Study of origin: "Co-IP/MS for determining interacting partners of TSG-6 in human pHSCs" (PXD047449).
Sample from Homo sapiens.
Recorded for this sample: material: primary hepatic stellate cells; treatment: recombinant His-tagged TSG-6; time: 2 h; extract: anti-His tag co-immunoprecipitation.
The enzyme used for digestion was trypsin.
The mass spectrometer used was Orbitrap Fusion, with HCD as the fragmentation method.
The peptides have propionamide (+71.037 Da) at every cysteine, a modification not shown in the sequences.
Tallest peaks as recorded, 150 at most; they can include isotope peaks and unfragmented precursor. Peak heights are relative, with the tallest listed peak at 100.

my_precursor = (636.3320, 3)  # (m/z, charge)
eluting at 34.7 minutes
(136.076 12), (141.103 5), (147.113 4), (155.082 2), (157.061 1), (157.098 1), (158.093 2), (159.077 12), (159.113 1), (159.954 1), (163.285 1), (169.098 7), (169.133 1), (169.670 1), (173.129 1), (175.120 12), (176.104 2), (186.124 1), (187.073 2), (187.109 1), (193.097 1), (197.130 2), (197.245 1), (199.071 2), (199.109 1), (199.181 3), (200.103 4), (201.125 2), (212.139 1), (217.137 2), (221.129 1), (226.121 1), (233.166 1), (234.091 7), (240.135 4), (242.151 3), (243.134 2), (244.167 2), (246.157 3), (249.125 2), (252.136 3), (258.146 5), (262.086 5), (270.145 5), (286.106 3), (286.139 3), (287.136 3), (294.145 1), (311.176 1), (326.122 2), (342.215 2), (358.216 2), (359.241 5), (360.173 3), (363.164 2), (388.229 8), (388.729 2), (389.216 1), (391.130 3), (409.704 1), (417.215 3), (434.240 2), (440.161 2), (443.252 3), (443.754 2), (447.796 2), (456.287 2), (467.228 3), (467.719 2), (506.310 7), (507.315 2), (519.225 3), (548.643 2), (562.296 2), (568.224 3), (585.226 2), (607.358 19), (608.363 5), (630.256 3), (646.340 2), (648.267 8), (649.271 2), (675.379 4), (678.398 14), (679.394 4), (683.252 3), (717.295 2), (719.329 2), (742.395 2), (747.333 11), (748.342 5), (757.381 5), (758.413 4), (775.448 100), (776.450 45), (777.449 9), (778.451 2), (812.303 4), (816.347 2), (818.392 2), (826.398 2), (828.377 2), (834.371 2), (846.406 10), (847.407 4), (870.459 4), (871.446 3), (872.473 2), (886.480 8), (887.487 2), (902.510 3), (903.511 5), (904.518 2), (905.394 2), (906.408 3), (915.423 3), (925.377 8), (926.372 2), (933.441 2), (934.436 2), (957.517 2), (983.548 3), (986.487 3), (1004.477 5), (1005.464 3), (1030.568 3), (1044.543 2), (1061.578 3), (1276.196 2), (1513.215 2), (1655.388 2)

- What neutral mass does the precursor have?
  1905.974 Da, calculated as (m/z − 1.00728) × 3.

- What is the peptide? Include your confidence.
  SCEKEVVSAQPATFLAR
Estimated confidence: 0.99

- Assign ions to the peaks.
  141.103 int. PA-CO, 158.093 y1-NH3, 159.077 int. SA, 159.113 int. VS-CO, 169.098 int. PA, 175.120 y1, 187.109 int. VS, 200.103 int. AQ, 221.129 int. TF-CO, 226.121 int. QP, 234.091 a2, 240.135 int. EK-H2O, 246.157 y2, 249.125 int. TF, 252.136 int. PAT-H2O, 258.146 int. EK, 262.086 b2, 270.145 int. PAT, 287.136 int. SAQ, 342.215 y3-NH3, 359.241 y3, 388.229 y7²⁺, 388.729 y7²⁺ isotope, 391.130 b3, 417.215 int. PATF, 443.252 y8-H2O²⁺, 443.754 y8-H2O²⁺ isotope, 467.228 b8²⁺, 506.310 y4, 507.315 y4 isotope, 519.225 b4, 607.358 y5, 608.363 y5 isotope, 630.256 b5-H2O, 648.267 b5, 649.271 b5 isotope, 678.398 y6, 747.333 b6, 748.342 b6 isotope, 775.448 y7, 776.450 y7 isotope, 777.449 y7 2nd isotope, 778.451 y7 3rd isotope, 846.406 b7, 847.407 b7 isotope, 886.480 y8-NH3, 887.487 y8-NH3 isotope, 903.511 y8, 904.518 y8 isotope, 915.423 b8-H2O, 933.441 b8, 957.517 y9-NH3, 1004.477 b9, 1044.543 y10-NH3, 1061.578 y10

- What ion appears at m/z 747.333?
  Identity of m/z 747.333: b6 - the first 6 residues (SCEKEV), charge 1+.